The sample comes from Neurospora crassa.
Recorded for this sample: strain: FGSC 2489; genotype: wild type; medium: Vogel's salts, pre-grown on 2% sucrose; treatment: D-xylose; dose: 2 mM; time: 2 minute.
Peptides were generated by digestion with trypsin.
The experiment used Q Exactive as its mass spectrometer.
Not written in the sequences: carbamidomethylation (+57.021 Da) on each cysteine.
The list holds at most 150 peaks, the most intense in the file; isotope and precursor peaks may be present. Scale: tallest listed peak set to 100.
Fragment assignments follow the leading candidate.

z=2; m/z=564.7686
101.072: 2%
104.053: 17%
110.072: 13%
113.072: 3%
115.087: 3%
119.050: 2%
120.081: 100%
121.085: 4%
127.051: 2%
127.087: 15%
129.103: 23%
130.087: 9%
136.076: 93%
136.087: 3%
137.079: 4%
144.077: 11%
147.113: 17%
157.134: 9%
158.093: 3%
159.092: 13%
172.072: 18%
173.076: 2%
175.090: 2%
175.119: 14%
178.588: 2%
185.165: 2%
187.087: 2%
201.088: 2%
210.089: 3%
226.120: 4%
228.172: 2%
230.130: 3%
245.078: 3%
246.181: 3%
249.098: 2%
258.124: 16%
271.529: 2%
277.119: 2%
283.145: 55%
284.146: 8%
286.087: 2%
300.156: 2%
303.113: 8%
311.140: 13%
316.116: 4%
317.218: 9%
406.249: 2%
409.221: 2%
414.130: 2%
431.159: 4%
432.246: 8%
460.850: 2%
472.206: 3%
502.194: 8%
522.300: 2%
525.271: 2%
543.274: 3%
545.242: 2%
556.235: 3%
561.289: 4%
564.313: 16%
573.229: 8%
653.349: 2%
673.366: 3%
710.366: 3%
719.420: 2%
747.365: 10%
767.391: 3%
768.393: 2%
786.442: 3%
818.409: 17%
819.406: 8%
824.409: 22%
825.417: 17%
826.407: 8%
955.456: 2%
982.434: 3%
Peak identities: 120.081 -> imm. F, 121.085 -> imm. F M+1, 129.103 -> y1-H2O, 130.087 -> y1-NH3, 136.076 -> imm. Y, 137.079 -> imm. Y M+1, 147.113 -> y1, 159.092 -> imm. W, 228.172 -> y2-H2O, 230.130 -> int(AW-CO), 245.078 -> int(ED), 246.181 -> y2, 258.124 -> int(AW), 283.145 -> a2, 284.146 -> a2 M+1, 311.140 -> b2, 316.116 -> int(EDA), 317.218 -> y3, 431.159 -> int(WED), 432.246 -> y4, 502.194 -> int(AWED), 543.274 -> y5-H2O, 561.289 -> y5, 747.365 -> y6, 818.409 -> y7, 819.406 -> y7 M+1, 982.434 -> b8
What it could be:
1. FYAWEDAVK (0.99)
Mods: none
Elemental formula: C55H73N11O15
Monoisotopic mass: 1127.5288 Da
Precursor error: -5.4 ppm
Share of listed intensity explained: 62%
Bond coverage: 7 of 8
Organism: Neurospora crassa
Observed mass: 1127.523 Da